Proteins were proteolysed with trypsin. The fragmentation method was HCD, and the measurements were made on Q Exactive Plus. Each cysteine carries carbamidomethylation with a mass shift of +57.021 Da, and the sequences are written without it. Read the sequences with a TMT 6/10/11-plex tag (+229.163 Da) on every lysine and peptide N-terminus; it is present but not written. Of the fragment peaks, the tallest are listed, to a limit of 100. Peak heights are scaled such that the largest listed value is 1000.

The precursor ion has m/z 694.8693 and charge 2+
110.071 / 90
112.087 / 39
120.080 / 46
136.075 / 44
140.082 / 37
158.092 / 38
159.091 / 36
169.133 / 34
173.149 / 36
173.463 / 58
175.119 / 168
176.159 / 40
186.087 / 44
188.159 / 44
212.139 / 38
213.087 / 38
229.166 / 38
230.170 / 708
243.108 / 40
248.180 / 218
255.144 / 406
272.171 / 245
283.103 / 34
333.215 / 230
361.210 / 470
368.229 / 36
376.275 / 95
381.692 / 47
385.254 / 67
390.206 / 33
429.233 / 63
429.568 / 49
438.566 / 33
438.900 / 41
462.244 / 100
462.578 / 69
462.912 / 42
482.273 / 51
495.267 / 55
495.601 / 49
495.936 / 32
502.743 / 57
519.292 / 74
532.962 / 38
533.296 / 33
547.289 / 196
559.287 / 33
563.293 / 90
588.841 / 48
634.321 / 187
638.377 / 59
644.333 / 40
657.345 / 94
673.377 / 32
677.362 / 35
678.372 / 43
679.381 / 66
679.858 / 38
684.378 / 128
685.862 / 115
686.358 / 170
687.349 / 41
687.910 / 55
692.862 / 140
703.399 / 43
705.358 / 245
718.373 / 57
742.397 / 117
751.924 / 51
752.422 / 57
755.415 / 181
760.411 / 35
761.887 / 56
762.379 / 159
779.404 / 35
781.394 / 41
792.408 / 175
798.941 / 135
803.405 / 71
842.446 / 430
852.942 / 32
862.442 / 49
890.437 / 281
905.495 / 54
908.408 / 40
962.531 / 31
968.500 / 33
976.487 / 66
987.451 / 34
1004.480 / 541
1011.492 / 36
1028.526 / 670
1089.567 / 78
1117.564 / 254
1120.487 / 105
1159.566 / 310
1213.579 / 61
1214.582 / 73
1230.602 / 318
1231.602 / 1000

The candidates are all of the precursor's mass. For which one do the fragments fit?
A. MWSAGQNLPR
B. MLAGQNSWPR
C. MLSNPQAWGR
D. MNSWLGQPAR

MWSAGQNLPR, labeled A. Tally of matched b and y ions: 15 for A, 5 for B, 3 for C and 3 for D.

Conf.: 99%
Fragment matches:
112.087,imm(R-NH3)
158.092,y1-NH3
159.091,imm(W)
175.119,y1
186.087,int(GQ)
230.170,whole tag
243.108,int(QN)
255.144,y2-NH3
272.171,y2
333.215,a1
361.210,b1
368.229,y3-NH3
385.254,y3
482.273,y4-NH3
519.292,a2
547.289,b2
634.321,b3
677.362,a4
684.378,y6
685.862,precursor-H2O++
686.358,precursor-NH3++
687.349,b4-H2O
705.358,b4
755.415,y7
762.379,b5
842.446,y8
862.442,a6
890.437,b6
976.487,a7
987.451,b7-NH3
1004.480,b7
1011.492,y9-NH3
1028.526,y9
1089.567,a8
1117.564,b8